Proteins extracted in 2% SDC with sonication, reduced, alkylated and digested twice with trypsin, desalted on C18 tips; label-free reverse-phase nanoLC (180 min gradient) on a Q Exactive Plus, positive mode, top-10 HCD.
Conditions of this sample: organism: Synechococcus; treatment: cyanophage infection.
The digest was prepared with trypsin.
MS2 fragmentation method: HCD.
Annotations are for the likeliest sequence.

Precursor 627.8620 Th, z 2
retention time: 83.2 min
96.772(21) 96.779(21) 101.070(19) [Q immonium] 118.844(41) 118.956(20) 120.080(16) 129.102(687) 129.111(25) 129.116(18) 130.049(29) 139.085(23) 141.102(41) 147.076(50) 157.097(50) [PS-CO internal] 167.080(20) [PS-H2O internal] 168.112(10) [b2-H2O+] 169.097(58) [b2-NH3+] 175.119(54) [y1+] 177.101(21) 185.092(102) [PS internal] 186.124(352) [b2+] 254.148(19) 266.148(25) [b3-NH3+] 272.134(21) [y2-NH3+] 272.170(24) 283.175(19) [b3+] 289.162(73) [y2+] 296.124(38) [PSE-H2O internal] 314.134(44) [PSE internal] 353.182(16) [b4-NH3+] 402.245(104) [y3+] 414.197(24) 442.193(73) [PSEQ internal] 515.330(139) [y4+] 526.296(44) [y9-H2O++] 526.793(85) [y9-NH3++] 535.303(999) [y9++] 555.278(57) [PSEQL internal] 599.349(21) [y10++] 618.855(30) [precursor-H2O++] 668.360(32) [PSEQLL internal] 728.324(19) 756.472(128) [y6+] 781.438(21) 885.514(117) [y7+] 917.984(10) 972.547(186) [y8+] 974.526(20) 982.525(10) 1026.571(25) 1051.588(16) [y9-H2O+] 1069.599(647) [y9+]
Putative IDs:
1) GKPSEQLLINR (prob. 99%)
Monoisotopic mass: 1253.7092 Da
Matched intensity: 75%
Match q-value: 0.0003
Neutral mass: 1253.709 Da
Residues the ladder does not order: Q6-L7